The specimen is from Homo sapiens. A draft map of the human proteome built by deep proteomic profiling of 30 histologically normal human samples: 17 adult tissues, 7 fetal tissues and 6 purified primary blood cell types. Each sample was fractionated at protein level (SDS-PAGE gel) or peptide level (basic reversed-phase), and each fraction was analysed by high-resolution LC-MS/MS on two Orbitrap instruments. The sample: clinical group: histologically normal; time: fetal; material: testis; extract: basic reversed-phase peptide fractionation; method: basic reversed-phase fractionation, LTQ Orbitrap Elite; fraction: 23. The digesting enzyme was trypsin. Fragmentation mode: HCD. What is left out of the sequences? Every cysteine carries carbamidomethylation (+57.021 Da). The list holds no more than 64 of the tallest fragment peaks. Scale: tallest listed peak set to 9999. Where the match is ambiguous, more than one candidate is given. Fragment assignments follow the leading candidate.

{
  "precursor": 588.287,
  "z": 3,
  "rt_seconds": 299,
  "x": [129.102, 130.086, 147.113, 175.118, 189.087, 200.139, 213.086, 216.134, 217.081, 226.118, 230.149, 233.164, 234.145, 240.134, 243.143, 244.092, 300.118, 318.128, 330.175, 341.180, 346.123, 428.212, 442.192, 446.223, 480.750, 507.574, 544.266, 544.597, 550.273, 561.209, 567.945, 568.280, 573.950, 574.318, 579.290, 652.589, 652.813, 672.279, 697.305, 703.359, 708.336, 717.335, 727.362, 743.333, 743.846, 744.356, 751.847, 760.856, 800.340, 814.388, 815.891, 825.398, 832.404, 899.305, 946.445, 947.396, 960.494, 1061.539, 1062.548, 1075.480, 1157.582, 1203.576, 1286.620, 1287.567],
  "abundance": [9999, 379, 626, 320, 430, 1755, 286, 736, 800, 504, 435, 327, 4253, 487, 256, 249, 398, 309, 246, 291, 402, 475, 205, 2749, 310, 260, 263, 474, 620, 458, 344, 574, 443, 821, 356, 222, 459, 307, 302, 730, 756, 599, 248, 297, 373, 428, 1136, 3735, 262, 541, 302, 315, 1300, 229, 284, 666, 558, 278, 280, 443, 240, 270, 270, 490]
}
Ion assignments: y1+ 147.113; y2+ 234.145; y4+ 446.223; y5+ 574.318; y6+ 703.359; y7+ 832.404; y8+ 960.494; y8++ 480.750; y9+ 1061.539; y11++ 652.813; y12++ 717.335; y13++ 760.856; y13+++ 507.574; y14+++ 550.273; b2+ 243.143; b3+ 330.175; y1-H2O+ 129.102; y1-NH3+ 130.086; y2-H2O+ 216.134; y4-H2O+ 428.212; y7-H2O+ 814.388; y10-H2O+ 1157.582; y10-H2O++ 579.290; y11-H2O+ 1286.620; y12-H2O++ 708.336; y13-H2O++ 751.847; y14-H2O++ 815.891; b2-NH3+ 226.118; b4-NH3+ 442.192; b14-NH3++ 800.340; internal-SE-CO 189.087; internal-PD 213.086; internal-SE 217.081; internal-TK 230.149; internal-EN 244.092; internal-PDS 300.118; internal-KPD 341.180; internal-SEE 346.123; y9+ M+1 1062.548
Proposed sequence: [Carbamyl]-AKSEENTKEEKPDSK
Match probability: 0.99
PTMs: carbamylation on the N-terminus
Backbone bonds with an ion: 12 of 14
Neutral mass: 1761.839 Da